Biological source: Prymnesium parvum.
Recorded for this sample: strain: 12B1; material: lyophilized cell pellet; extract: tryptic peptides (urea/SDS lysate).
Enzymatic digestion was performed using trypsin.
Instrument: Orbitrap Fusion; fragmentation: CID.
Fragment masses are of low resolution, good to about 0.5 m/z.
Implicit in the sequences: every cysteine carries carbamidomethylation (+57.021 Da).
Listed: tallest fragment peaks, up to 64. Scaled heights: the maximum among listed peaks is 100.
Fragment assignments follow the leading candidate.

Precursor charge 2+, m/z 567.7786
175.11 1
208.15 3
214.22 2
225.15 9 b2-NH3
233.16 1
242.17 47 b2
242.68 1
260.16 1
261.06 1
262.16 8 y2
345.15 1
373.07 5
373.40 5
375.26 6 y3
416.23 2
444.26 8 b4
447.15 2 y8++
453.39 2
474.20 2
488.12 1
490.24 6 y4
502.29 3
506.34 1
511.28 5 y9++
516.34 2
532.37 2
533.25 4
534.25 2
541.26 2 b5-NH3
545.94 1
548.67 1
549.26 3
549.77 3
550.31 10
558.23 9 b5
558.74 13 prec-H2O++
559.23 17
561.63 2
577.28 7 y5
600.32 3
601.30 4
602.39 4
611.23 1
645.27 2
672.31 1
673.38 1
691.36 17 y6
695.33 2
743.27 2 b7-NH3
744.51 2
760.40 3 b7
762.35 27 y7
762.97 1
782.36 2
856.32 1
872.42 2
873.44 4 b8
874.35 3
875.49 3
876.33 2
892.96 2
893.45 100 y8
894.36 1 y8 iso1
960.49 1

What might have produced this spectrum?
LQMANSDLSR (prob. 0.99)

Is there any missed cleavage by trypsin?
No.

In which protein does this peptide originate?
Large ribosomal subunit protein uL4 C-terminal domain-containing protein (AB1Y20_014226, A0AB34IED7), residues 283 to 292.

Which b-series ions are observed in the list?
b2, b4, b5, b7 and b8.